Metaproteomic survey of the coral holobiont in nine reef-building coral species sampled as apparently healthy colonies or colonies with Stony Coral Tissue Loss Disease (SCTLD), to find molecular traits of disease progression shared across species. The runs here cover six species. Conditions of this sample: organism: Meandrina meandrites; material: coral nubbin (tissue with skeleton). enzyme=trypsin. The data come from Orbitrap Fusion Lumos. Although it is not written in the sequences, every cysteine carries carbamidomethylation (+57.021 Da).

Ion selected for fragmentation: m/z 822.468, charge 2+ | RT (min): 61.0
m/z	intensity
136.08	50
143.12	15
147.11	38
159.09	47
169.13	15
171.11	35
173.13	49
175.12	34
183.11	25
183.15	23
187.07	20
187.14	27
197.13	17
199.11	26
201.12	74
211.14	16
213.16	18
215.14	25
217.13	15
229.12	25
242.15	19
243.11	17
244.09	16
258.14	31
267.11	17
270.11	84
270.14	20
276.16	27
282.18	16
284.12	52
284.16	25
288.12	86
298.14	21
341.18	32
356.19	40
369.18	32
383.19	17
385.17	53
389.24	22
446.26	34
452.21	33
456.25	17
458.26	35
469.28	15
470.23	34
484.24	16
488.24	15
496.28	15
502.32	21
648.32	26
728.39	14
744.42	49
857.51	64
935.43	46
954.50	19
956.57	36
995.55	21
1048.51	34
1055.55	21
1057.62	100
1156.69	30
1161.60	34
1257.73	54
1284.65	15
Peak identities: [(147.11, "y(1) +K"), (276.16, "y(2) +E"), (389.24, "y(3) +L"), (502.32, "y(4) +L"), (744.42, "y(6) +NQ"), (857.51, "y(7) +I"), (956.57, "y(8) +V"), (1057.62, "y(9) +T"), (1156.69, "y(10) +V"), (1257.73, "y(11) +T"), (187.07, "b(2) +AD"), (288.12, "b(3) +T"), (488.24, "b(5) +VT"), (258.14, "y(2)-H2O"), (270.11, "b(3)-H2O"), (369.18, "b(4)-H2O"), (470.23, "b(5)-H2O"), (356.19, "int. INQ"), (469.28, "int. INQL")]
Interpretation: ADTVTVTVINQLLEK
Conf.: secure, 99%
Modifications: none
Formula: C72H126N18O25
Bond coverage: 12 of 14
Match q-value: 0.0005